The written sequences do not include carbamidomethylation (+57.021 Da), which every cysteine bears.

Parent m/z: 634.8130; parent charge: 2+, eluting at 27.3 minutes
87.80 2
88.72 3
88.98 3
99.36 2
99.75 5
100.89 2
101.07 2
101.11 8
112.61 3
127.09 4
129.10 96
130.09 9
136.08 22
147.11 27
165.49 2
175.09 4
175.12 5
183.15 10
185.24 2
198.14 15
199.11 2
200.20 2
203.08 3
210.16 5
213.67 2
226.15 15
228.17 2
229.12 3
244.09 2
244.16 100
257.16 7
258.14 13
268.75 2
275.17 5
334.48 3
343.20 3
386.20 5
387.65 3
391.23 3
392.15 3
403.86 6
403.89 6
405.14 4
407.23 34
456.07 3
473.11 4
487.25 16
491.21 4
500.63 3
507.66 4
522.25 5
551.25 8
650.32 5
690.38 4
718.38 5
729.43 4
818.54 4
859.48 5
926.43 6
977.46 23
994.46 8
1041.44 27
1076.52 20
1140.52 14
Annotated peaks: {"147.11": "y(1) +K", "275.17": "y(2) +Q", "551.25": "y(4) +M[Oxidation]E", "650.32": "y(5) +V", "926.43": "y(7) +EF", "1041.44": "y(8) +D", "1140.52": "y(9) +V", "228.17": "b(2) +KV", "343.20": "b(3) +D", "718.38": "b(6) +EFV", "994.46": "b(8) +M[Oxidation]E", "129.10": "y(1)-18", "130.09": "y(1)-17", "257.16": "y(2)-18", "258.14": "y(2)-17", "386.20": "y(3)-18", "487.25": "y(4)-64", "977.46": "y(8)-64", "1076.52": "y(9)-64", "210.16": "b(2)-18", "101.11": "a(1)", "690.38": "a(6)", "392.15": "DEF internal", "405.14": "M[Oxidation]EQ internal", "491.21": "VDEF internal", "101.07": "immonium Q"}
Possible sequences: {"KVDEFVM[Oxidation]EQK": 0.99}
PTMs: oxidation on M7
Chemical formula: C55H89N13O19S
Theoretical neutral mass: 1267.6118 Da
Mass error: -0.3 ppm
Intensity explained: 52%
Protein match: Spectrin alpha chain (A0A5K4F8H0)
Residues: 1114-1123
Observed mass: 1267.611 Da
Order not shown by the fragments: E4-F5, M7-E8

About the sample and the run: The sample under study is from Schistosoma mansoni. Recorded for this sample: material: esophageal fragment of adult worm; time: adult, 45 days after mouse infection. Proteolysis: trypsin. What were the spectra measured on? Q Exactive HF.